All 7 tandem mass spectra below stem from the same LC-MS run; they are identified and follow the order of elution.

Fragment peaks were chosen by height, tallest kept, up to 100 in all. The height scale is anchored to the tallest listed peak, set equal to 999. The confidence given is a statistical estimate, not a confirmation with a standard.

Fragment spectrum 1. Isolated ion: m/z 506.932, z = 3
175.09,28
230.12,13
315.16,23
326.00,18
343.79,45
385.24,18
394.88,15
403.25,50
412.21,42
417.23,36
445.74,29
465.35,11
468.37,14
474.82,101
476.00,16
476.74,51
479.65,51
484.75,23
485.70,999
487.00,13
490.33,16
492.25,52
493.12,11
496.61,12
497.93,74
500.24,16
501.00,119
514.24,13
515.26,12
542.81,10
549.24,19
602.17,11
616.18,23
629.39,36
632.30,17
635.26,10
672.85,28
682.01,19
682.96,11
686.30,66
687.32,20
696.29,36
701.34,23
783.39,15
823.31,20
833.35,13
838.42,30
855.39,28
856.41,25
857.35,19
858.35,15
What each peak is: 175.09 (y(1) +R) | 492.25 (y(4) +GFL) | 629.39 (y(5) +H) | 315.16 (y(5) 2+) | 686.30 (y(6) +G) | 343.79 (y(6) 2+) | 412.21 (y(7) 2+ +H) | 485.70 (y(8) 2+ +F) | 696.29 (b(4)) | 445.74 (b(6) 2+ +HG) | 616.18 (b(9) 2+ +HGF) | 672.85 (b(10) 2+ +L) | 501.00 (prec-H2O 3+) | 493.12 (y(4) isotope) | 687.32 (y(6) isotope)
Peptide matches:
  [TMT6plex]-AM[Oxidation]TFHGHGFLR (0.99)
Backbone bonds with an ion: 7 of 10
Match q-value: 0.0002
Organism: Homo sapiens

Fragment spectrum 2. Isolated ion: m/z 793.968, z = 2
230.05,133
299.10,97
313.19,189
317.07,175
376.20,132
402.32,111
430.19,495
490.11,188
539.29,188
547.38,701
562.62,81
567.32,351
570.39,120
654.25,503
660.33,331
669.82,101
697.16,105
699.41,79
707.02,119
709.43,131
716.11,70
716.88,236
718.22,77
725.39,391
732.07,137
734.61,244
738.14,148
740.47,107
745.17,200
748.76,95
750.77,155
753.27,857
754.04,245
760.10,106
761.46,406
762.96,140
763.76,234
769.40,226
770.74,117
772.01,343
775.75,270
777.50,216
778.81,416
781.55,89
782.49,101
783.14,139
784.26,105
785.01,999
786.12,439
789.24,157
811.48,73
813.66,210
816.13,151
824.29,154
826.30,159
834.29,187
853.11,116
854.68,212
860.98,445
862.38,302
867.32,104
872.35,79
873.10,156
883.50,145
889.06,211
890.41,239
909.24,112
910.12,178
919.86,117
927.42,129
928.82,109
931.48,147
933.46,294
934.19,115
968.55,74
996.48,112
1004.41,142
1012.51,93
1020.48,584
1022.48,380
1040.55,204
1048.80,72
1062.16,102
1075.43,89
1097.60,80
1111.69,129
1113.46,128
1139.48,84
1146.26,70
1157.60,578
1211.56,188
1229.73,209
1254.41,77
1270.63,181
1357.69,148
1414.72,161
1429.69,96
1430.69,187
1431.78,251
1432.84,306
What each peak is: 376.20 (y(1) +K[TMT6plex]) | 490.11 (y(2) +N) | 547.38 (y(3) +G) | 660.33 (y(4) +I) | 761.46 (y(5) +T) | 862.38 (y(6) +T) | 933.46 (y(7) +A) | 1020.48 (y(8) +S) | 1157.60 (y(9) +H) | 1270.63 (y(10) +L) | 317.07 (b(1) +[TMT6plex]-S) | 430.19 (b(2) +L) | 567.32 (b(3) +H) | 654.25 (b(4) +S) | 725.39 (b(5) +A) | 826.30 (b(6) +T) | 927.42 (b(7) +T) | 1040.55 (b(8) +I) | 1097.60 (b(9) +G) | 1211.56 (b(10) +N) | 1022.48 (b(8)-H2O) | 539.29 (a(3)) | 785.01 (prec-H2O 2+)
Peptide matches:
  [TMT6plex]-SLHSATTIGNK[TMT6plex] (0.99)
Backbone bonds with an ion: 10 of 10
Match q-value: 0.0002
Organism: Homo sapiens

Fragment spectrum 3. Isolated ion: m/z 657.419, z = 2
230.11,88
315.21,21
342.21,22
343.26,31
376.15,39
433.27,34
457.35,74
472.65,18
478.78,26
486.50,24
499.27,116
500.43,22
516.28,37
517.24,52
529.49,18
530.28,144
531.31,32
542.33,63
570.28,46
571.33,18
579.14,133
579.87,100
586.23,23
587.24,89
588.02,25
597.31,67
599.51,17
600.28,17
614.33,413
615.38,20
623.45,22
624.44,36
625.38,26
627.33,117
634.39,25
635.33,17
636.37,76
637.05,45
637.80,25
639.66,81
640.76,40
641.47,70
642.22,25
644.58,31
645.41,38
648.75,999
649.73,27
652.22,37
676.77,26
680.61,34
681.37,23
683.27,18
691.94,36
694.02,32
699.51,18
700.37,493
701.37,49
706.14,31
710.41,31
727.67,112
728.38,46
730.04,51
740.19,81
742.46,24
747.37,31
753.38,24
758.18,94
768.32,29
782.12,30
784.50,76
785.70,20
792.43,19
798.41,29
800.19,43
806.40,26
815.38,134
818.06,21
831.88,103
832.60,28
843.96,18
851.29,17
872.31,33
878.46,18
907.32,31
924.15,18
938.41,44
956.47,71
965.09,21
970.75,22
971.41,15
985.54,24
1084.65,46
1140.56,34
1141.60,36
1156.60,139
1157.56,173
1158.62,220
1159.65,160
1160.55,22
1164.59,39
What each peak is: 376.15 (y(1) +K[TMT6plex]) | 433.27 (y(2) +G) | 530.28 (y(3) +P) | 587.24 (y(4) +G) | 700.37 (y(5) +L) | 815.38 (y(6) +D) | 343.26 (b(1) +[TMT6plex]-L) | 499.27 (b(2) +R) | 614.33 (b(3) +D) | 784.50 (b(5) +LG) | 938.41 (b(7) +PG) | 570.28 (y(4)-NH3) | 798.41 (y(6)-NH3) | 597.31 (b(3)-NH3) | 710.41 (b(4)-NH3) | 315.21 (a(1)) | 586.23 (a(3)) | 648.75 (prec-H2O 2+) | 500.43 (b(2) isotope) | 531.31 (y(3) isotope) | 571.33 (y(4)-NH3 isotope) | 615.38 (b(3) isotope) | 701.37 (y(5) isotope) | 785.70 (b(5) isotope)
Peptide matches:
  [TMT6plex]-LRDLGPGK[TMT6plex] (0.99)
Backbone bonds with an ion: 7 of 7
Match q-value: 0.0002
Organism: Homo sapiens

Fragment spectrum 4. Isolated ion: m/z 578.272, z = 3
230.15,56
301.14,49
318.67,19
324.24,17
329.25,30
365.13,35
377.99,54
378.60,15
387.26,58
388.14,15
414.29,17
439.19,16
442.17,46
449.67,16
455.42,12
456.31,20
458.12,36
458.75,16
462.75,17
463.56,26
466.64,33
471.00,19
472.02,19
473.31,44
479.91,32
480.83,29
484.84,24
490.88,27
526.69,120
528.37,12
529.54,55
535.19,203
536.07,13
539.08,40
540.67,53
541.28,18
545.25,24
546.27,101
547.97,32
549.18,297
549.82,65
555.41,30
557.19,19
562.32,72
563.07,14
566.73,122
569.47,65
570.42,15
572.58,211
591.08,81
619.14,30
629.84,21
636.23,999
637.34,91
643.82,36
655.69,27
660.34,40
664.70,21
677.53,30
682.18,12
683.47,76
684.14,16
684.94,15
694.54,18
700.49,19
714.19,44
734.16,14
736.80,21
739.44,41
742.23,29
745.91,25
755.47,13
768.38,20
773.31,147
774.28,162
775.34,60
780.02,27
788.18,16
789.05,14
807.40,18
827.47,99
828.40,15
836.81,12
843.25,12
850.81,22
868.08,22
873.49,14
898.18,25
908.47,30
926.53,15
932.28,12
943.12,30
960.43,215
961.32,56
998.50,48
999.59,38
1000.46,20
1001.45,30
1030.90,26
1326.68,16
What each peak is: 636.23 (y(5)) | 773.31 (y(6) +H) | 387.26 (y(6) 2+) | 301.14 (b(1) +[TMT6plex]-A) | 546.27 (b(3) +MN) | 660.34 (b(4) +N) | 774.28 (b(5) +N) | 960.43 (b(6) +W) | 549.18 (b(7) 2+ +H) | 780.02 (b(11) 2+) | 572.58 (prec-H2O 3+) | 637.34 (y(5) isotope) | 775.34 (b(5) isotope) | 961.32 (b(6) isotope)
Peptide matches:
  [TMT6plex]-AMNNNWHPGC[Carbamidomethyl]FR (0.99)
Backbone bonds with an ion: 7 of 11
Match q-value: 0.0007
Organism: Homo sapiens

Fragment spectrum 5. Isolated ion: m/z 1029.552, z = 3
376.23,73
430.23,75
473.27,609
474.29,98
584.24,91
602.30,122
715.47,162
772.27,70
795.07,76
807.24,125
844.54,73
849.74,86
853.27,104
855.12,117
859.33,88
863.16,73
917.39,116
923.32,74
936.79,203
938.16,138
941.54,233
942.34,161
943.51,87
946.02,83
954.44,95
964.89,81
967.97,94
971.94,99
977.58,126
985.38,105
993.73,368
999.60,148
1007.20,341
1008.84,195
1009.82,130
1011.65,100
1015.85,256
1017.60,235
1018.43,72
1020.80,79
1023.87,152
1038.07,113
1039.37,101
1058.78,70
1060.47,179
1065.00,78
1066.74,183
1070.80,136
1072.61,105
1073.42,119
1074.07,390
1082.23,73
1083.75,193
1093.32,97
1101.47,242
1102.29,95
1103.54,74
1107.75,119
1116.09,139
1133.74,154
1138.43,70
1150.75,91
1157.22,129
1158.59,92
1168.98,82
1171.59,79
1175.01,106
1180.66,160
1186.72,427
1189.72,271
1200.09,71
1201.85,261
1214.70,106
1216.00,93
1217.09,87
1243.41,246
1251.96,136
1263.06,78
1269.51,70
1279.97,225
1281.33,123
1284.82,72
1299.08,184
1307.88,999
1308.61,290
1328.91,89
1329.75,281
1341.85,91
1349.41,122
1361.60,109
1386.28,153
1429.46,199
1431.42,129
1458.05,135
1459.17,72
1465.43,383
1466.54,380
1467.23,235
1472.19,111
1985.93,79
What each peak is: 376.23 (y(1) +K[TMT6plex]) | 473.27 (y(2) +P) | 602.30 (y(3) +E) | 715.47 (y(4) +I) | 844.54 (y(5) +E) | 941.54 (y(6) +P) | 1101.47 (y(7) +C[Carbamidomethyl]) | 1214.70 (y(8) +L) | 1361.60 (y(9) +F) | 795.07 (y(11) 2+ +NI) | 964.89 (y(14) 2+ +SRP) | 1216.00 (y(18) 2+) | 1279.97 (y(19) 2+ +Q) | 430.23 (b(2) +[TMT6plex]-SL) | 807.24 (b(12) 2+) | 1985.93 (b(15) +IFL) | 993.73 (b(15) 2+) | 1073.42 (b(16) 2+ +C[Carbamidomethyl]) | 1186.72 (b(18) 2+ +PE) | 1243.41 (b(19) 2+ +I) | 1307.88 (b(20) 2+ +E) | 584.24 (y(3)-H2O) | 1158.59 (b(8) or y(17) 2+) | 1023.87 (prec-H2O 3+) | 474.29 (y(2) isotope) | 1102.29 (y(7) isotope)
Peptide matches:
  [TMT6plex]-SLVQNNC[Carbamidomethyl]LSRPNIFLC[Carbamidomethyl]PEIEPK[TMT6plex] (0.99)
Backbone bonds with an ion: 15 of 21
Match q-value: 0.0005
Organism: Homo sapiens

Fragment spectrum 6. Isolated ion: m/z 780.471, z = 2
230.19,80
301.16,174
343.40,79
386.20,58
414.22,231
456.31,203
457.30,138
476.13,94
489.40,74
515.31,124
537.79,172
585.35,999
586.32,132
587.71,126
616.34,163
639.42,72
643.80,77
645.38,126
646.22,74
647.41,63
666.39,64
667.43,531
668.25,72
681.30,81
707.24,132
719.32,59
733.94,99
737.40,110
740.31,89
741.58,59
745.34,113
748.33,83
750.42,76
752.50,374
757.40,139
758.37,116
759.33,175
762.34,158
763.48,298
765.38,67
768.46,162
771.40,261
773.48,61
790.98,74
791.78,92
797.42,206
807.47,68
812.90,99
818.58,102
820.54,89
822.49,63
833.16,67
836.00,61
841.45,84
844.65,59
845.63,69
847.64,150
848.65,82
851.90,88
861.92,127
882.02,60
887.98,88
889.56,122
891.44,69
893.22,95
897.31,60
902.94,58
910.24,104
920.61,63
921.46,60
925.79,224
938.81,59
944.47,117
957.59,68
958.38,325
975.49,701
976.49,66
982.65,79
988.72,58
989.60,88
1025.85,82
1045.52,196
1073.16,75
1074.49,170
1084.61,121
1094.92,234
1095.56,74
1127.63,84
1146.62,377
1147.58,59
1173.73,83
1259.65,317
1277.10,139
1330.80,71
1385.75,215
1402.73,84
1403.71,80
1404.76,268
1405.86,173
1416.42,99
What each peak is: 585.35 (y(5)) | 797.42 (y(7) +PD) | 944.47 (y(8) +F) | 1045.52 (y(9) +T) | 1146.62 (y(10) +T) | 1259.65 (y(11) +L) | 301.16 (b(1) +[TMT6plex]-A) | 414.22 (b(2) +L) | 515.31 (b(3) +T) | 616.34 (b(4) +T) | 763.48 (b(5) +F) | 975.49 (b(7) +PD) | 1074.49 (b(8) +V) | 1173.73 (b(9) +V) | 1385.75 (b(11) +LV) | 745.34 (b(5)-H2O) | 957.59 (b(7)-H2O) | 386.20 (a(2)) | 771.40 (prec-H2O 2+) | 586.32 (y(5) isotope) | 976.49 (b(7) isotope) | 1147.58 (y(10) isotope)
Peptide matches:
  [TMT6plex]-ALTTFPDVVLVR (0.99)
Backbone bonds with an ion: 9 of 11
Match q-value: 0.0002
Organism: Homo sapiens

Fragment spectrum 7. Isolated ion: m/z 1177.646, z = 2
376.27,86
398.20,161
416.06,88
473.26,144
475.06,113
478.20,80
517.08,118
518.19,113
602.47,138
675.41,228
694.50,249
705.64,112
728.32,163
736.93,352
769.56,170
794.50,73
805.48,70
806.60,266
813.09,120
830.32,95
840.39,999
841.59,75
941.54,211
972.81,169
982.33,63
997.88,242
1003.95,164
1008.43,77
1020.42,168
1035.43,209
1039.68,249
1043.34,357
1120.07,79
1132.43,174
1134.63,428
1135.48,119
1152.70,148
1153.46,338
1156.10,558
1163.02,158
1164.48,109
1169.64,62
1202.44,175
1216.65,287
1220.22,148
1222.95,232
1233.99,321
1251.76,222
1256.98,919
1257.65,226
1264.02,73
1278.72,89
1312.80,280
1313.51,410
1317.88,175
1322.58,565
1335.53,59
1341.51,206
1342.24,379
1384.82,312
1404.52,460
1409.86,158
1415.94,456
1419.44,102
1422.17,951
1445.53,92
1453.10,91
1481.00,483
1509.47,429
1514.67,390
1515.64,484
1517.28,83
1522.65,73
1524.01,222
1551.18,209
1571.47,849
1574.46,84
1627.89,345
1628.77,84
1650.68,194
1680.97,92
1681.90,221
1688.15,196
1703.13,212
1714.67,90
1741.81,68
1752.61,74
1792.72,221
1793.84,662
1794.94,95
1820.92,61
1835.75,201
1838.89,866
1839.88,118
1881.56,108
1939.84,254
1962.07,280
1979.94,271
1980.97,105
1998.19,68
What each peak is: 376.27 (y(1) +K[TMT6plex]) | 675.41 (y(4) +LSV) | 1152.70 (y(8)) | 1312.80 (y(9) +C[Carbamidomethyl]) | 1514.67 (y(11) +MA) | 1627.89 (y(12) +L) | 416.06 (b(2) +[TMT6plex]-SV) | 517.08 (b(3) +T) | 840.39 (b(6) +PLL) | 1202.44 (b(9) +MAC[Carbamidomethyl]) | 1792.72 (b(14)) | 805.48 (y(12)-H2O 2+) | 1820.92 (y(14)-NH3) | 398.20 (b(2)-H2O) | 1962.07 (b(16)-NH3) | 1522.65 (a(12)) | 841.59 (b(6) isotope) | 1628.77 (y(12) isotope)
Peptide matches:
  [TMT6plex]-SVTPLLMAC[Carbamidomethyl]NAYELSVK[TMT6plex] (0.90)
Backbone bonds with an ion: 9 of 16
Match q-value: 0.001
Organism: Homo sapiens

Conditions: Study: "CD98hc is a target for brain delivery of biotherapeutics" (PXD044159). Sample organism: Homo sapiens. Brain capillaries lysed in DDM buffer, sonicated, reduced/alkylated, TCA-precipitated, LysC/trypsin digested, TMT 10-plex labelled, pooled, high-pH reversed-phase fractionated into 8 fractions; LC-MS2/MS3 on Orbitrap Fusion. The enzyme used for digestion was trypsin. Spectra were recorded on Orbitrap Fusion using CID fragmentation. Fragment masses are of low resolution, good to about 0.5 m/z.